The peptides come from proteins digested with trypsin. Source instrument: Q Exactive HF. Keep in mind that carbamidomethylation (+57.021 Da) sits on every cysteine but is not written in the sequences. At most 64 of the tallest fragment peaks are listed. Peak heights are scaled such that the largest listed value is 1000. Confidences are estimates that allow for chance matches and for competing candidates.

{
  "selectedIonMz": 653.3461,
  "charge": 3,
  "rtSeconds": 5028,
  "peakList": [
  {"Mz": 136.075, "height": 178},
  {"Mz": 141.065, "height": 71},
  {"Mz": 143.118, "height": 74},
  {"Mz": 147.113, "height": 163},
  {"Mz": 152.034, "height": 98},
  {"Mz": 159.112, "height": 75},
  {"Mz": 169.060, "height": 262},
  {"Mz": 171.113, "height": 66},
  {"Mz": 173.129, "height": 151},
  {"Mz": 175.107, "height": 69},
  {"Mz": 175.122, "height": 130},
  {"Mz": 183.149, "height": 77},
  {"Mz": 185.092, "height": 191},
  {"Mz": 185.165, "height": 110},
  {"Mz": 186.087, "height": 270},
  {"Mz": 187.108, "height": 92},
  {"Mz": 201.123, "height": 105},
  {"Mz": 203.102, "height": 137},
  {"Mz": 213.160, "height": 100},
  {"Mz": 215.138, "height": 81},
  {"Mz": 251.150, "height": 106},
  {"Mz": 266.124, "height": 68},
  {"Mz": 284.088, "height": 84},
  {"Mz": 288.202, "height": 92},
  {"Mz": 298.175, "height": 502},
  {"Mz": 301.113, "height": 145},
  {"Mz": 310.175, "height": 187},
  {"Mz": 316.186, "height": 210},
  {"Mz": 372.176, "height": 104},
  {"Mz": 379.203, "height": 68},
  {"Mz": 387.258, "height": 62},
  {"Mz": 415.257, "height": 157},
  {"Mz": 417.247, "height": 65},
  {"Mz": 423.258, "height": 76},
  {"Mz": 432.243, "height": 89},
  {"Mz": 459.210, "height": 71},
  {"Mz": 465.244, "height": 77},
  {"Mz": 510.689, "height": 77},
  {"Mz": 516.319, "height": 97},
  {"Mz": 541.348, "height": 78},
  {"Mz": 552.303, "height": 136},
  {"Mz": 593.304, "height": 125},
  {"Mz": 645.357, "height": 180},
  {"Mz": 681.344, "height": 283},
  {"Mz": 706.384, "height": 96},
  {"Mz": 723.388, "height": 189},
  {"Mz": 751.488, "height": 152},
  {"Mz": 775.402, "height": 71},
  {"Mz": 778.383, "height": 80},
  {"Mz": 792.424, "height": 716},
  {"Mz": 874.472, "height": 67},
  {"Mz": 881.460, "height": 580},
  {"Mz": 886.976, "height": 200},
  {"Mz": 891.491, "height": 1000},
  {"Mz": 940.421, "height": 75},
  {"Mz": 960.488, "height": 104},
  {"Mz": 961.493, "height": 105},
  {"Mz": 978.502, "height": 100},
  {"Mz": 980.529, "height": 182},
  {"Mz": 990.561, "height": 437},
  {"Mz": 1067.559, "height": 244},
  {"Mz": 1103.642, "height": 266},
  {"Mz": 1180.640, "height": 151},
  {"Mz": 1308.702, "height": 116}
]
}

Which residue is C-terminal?
K (lysine).

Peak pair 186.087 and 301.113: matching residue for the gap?
Taking the difference yields 115.026, in agreement with aspartate (D), residue mass 115.027.

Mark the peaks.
{"147.113": "y1", "310.175": "y2", "423.258": "y3", "552.303": "y4", "681.344": "y5", "881.460": "y7", "980.529": "y8", "1067.559": "y9", "1180.640": "y10", "1308.702": "y11", "723.388": "y12 2+", "886.976": "y15 2+", "186.087": "b2", "301.113": "b3", "778.383": "b7", "978.502": "b9", "169.060": "b2-NH3", "284.088": "b3-NH3", "960.488": "b9-H2O", "372.176": "LEE internal", "459.210": "SLEE internal", "465.244": "DVIH internal", "136.075": "imm. Y", "961.493": "b9-H2O M+1"}

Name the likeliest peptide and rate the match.
GQDVIHQLSVSLEELYK, probability 0.99
Further peaks fit a co-eluting peptide: TTLVVFEVLER/2 at m/z 653.37, with b2 203.102, b3 316.186, b4 415.257, y3 417.247, y5 645.357, y6 792.424, y7 891.491, y8 990.561, y9 1103.642